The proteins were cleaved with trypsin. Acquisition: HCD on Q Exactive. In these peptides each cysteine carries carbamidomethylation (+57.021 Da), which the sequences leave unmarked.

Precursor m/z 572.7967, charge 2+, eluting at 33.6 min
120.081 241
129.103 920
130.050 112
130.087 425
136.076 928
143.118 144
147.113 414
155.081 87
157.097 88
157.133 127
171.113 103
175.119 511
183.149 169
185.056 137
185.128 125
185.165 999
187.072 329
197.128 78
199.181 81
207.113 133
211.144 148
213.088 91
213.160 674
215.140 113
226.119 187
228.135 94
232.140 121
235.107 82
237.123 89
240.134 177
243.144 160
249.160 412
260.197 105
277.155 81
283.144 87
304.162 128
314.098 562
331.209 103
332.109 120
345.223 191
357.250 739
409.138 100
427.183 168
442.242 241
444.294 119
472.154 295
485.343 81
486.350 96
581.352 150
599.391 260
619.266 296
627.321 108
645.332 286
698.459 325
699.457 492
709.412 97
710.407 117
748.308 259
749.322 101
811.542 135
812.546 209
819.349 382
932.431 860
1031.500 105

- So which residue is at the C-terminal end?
  Arginine, R.

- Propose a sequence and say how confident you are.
  IVLAEGEEER, 99%

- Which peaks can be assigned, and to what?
  185.165,a2
932.431,y8
213.160,b2
175.119,y1
819.349,y7
619.266,y5
748.308,y6
304.162,y2
1031.500,y9

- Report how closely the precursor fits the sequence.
  The error is +1.5 ppm relative to the theoretical m/z of 572.7959.

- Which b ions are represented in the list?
  b2.

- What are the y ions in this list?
  y1, y2, y5, y6, y7, y8 and y9.